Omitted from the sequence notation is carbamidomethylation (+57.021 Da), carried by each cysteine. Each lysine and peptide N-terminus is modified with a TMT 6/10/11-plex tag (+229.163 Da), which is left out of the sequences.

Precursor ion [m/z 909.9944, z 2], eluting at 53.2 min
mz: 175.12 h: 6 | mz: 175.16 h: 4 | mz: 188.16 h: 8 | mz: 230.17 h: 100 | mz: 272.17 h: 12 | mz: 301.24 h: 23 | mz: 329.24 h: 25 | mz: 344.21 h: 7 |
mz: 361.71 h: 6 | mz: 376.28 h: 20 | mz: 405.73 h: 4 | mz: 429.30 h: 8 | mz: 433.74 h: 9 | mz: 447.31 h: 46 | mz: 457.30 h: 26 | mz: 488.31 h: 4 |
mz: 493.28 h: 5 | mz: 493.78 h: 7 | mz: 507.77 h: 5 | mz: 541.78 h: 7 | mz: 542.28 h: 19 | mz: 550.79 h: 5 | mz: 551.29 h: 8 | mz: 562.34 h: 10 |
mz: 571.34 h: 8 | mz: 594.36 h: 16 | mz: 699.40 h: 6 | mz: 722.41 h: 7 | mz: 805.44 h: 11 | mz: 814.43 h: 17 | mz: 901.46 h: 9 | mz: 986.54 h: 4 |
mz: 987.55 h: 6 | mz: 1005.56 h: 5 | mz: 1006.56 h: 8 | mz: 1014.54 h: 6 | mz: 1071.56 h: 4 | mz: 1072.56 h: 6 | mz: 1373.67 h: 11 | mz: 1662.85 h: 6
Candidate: VQNQDSLGWDAK (prob. 99%)
Modifications: only the fixed ones
Monoisotopic mass: 1817.9678 Da
Backbone bonds with an ion: 11 of 11
Organism: Mus musculus
Stretches of unproven order: none
Matched peaks:
mz: 175.12 h: 6 annotation: ? | mz: 175.16 h: 4 annotation: ? | mz: 188.16 h: 8 annotation: ? | mz: 230.17 h: 100 annotation: tag ion | mz: 272.17 h: 12 annotation: ? | mz: 301.24 h: 23 annotation: a1 | mz: 329.24 h: 25 annotation: b1 | mz: 344.21 h: 7 annotation: ? |
mz: 361.71 h: 6 annotation: ? | mz: 376.28 h: 20 annotation: y1 | mz: 405.73 h: 4 annotation: ? | mz: 429.30 h: 8 annotation: a2 | mz: 433.74 h: 9 annotation: ? | mz: 447.31 h: 46 annotation: y2 | mz: 457.30 h: 26 annotation: b2 | mz: 488.31 h: 4 annotation: ? |
mz: 493.28 h: 5 annotation: ? | mz: 493.78 h: 7 annotation: ? | mz: 507.77 h: 5 annotation: ? | mz: 541.78 h: 7 annotation: ? | mz: 542.28 h: 19 annotation: ? | mz: 550.79 h: 5 annotation: ? | mz: 551.29 h: 8 annotation: ? | mz: 562.34 h: 10 annotation: y3 |
mz: 571.34 h: 8 annotation: b3 | mz: 594.36 h: 16 annotation: ? | mz: 699.40 h: 6 annotation: b4 | mz: 722.41 h: 7 annotation: ? | mz: 805.44 h: 11 annotation: y5 | mz: 814.43 h: 17 annotation: b5 | mz: 901.46 h: 9 annotation: b6 | mz: 986.54 h: 4 annotation: a7 |
mz: 987.55 h: 6 annotation: y7-H2O | mz: 1005.56 h: 5 annotation: y7 | mz: 1006.56 h: 8 annotation: ? | mz: 1014.54 h: 6 annotation: b7 | mz: 1071.56 h: 4 annotation: b8 | mz: 1072.56 h: 6 annotation: b8+i | mz: 1373.67 h: 11 annotation: ? | mz: 1662.85 h: 6 annotation: ?

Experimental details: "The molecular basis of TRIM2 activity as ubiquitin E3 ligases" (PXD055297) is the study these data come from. The study's record names Homo sapiens and Mus musculus. Experimental condition: method: TMT isobaric labelling, high pH reversed-phase fractionation, nanoLC-MS/MS DDA; fraction: fraction 11. The proteins underwent trypsin digestion. Precursor fragmentation: HCD.